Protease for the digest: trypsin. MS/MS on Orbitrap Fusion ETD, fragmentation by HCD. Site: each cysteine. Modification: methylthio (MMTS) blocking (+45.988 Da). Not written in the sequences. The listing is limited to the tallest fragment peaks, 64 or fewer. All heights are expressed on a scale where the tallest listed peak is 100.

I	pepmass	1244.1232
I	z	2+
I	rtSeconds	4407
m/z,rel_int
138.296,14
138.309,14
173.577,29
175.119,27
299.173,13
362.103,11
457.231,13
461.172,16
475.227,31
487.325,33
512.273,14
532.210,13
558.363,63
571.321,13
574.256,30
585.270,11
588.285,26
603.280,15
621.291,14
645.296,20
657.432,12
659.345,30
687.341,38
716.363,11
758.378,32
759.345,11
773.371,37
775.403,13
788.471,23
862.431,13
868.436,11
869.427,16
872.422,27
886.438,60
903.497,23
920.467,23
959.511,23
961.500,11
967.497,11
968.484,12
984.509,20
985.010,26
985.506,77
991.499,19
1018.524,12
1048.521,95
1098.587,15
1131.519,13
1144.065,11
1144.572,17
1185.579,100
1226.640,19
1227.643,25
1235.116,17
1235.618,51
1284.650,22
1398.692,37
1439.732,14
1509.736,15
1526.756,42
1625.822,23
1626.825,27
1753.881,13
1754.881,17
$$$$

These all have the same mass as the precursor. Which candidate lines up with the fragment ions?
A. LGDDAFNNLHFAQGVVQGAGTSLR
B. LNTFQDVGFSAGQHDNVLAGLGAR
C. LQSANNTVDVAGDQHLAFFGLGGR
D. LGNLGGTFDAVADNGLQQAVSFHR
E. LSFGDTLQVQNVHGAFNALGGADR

It's E: LSFGDTLQVQNVHGAFNALGGADR. Looking at matched b and y ions, we get 1 for A, 1 for B, 2 for C, 2 for D and 18 for E.

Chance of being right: 99%
Peak assignments: 175.119 is y1, 299.173 is internal-NAL, 475.227 is y5, 603.280 is b6-H2O, 621.291 is b6, 659.345 is y7, 716.363 is b7-H2O, 775.403 is b15-H2O 2+, 862.431 is b8, 868.436 is y17-H2O 2+, 920.467 is y9, 961.500 is b9, 984.509 is y19 2+, 985.010 is y19 2+ isotope, 991.499 is y10, 1048.521 is y11, 1144.065 is y22 2+, 1144.572 is y22 2+ isotope, 1185.579 is y12, 1235.116 is parent-H2O 2+, 1235.618 is parent-NH3 2+, 1284.650 is y13, 1398.692 is y14, 1439.732 is b13, 1509.736 is y15-NH3, 1526.756 is y15, 1625.822 is y16, 1626.825 is y16 isotope, 1753.881 is y17, 1754.881 is y17 isotope